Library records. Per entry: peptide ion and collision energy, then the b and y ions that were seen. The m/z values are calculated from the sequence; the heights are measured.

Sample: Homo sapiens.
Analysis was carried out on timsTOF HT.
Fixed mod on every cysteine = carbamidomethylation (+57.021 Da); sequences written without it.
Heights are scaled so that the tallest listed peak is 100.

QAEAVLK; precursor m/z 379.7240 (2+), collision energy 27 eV
200.10/14 b2
260.20/58 y2
329.15/18 b3
359.27/34 y3
400.18/14 b4
430.30/100 y4
499.25/8 b5
559.34/80 y5
612.34/12 b6
630.38/30 y6

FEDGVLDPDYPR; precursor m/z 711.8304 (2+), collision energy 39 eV
272.17/44 y2
277.12/65 b2
392.15/84 b3
435.24/60 y3
449.17/46 b4
548.24/100 b5
647.31/58 y5
661.32/21 b6
762.34/58 y6
776.35/14 b7
875.43/91 y7
1031.52/23 y9
1146.54/31 y10

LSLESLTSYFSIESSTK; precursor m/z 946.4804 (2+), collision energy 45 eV
551.27/89 y5
744.41/59 b7
751.38/62 y7
831.45/85 b8
1148.55/100 y10
1249.59/70 y11
1449.71/57 y13

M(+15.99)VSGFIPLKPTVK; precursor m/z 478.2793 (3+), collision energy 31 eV
246.18/42 y2
247.11/31 b2
334.14/21 b3
347.23/11 y3
391.76/58 y7(2+)
444.28/100 y4
572.38/39 y5
593.86/46 y11(2+)
651.32/19 b6
685.46/33 y6
782.51/19 y7
895.60/23 y8

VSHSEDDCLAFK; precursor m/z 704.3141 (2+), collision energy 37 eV
294.18/74 y2
365.22/38 y3
411.20/35 b4
540.24/33 b5
638.33/27 y5
655.27/29 b6
753.36/80 y6
770.30/39 b7
868.39/34 y7
930.33/37 b8
997.43/53 y8
1084.46/100 y9
1114.45/24 b10
1221.52/29 y10
1261.52/41 b11

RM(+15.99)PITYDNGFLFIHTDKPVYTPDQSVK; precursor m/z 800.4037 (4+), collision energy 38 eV
333.21/41 y3
337.18/98 y6(2+)
461.27/41 y4
504.23/100 b8(2+)
518.77/47 y9(2+)
532.75/48 b9(2+)
567.30/36 y10(2+)
615.33/91 b5
673.35/49 y6
736.36/34 b12(2+)
774.40/61 y7
778.39/38 b6
807.91/46 y14(2+)
864.45/47 y15(2+)
893.42/51 b7
937.46/43 y8
937.99/75 y16(2+)
1036.53/48 y9
1064.48/57 b9
1133.58/45 y10

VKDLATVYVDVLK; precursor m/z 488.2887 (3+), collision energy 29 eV
359.27/59 y3
456.28/56 b4
474.29/45 y4
573.36/21 y5
628.37/36 b6
727.43/21 b7
736.42/100 y6
835.49/25 y7
936.54/21 y8

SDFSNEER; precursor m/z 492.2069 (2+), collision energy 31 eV
304.16/57 y2
433.20/40 y3
437.17/22 b4
547.25/100 y4
634.28/58 y5
781.35/70 y6
896.37/24 y7

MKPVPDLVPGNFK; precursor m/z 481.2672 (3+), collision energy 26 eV
260.14/4 b2
281.65/9 y5(2+)
294.18/6 y2
331.19/9 y6(2+)
334.68/5 b6(2+)
357.20/5 b3
391.22/7 b7(2+)
408.22/2 y3
456.26/9 b4
465.25/9 y4
493.77/4 y9(2+)
553.32/2 b5
562.30/100 y5
591.83/6 y11(2+)
655.88/5 y12(2+)
661.37/9 y6
668.34/14 b6
774.45/3 y7
781.43/36 b7
880.50/8 b8
889.48/6 y8
986.53/4 y9

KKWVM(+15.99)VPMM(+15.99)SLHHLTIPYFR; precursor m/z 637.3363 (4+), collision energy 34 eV
345.19/85 b5(2+)
485.25/67 y3
542.34/33 b4
582.29/27 b9(2+)
582.30/27 y4
689.38/26 b5
692.38/32 y11(2+)
695.39/87 y5
750.88/43 b12(2+)
788.45/38 b6
796.44/30 y6
819.41/100 b13(2+)
831.42/26 y13(2+)
909.52/43 y7
1003.00/44 y16(2+)
1046.58/42 y8
1183.64/61 y9

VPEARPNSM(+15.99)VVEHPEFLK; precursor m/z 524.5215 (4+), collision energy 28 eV
260.20/23 y2
407.27/17 y3
450.23/41 y7(2+)
499.74/100 b9(2+)
499.77/39 y8(2+)
536.31/41 y4
549.27/55 b10(2+)
549.30/28 y9(2+)
633.36/66 y5
666.34/13 y11(2+)
899.46/21 y7
949.98/41 y16(2+)
998.47/25 b9
998.53/60 y8

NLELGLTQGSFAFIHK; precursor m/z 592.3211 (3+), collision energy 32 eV
284.17/67 y2
357.18/36 b3
397.26/100 y3
544.32/80 y4
568.30/61 y10(2+)
615.36/58 y5
762.43/66 y6
849.46/67 y7
906.48/59 y8
1013.53/82 b10
1135.59/40 y10

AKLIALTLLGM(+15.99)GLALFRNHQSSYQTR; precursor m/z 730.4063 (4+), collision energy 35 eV
313.22/22 b3
426.31/20 b4
497.34/28 b5
497.84/19 b10(2+)
567.29/12 y4
599.87/33 b12(2+)
610.43/64 b6
638.81/25 y10(2+)
654.32/23 y5
711.48/24 b7
712.34/48 y11(2+)
741.35/25 y6
768.89/37 y12(2+)
804.41/36 y13(2+)
824.56/21 b8
860.95/14 y14(2+)
869.41/37 y7
889.46/77 y15(2+)
962.98/42 y16(2+)
991.49/100 y17(2+)
1048.03/44 y18(2+)
1104.57/20 y19(2+)
1141.70/18 b11
1155.09/48 y20(2+)
1211.64/15 y21(2+)

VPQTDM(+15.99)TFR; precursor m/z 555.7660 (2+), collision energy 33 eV
423.24/52 y3
570.27/61 y4
685.30/41 y5
786.35/60 y6
914.40/100 y7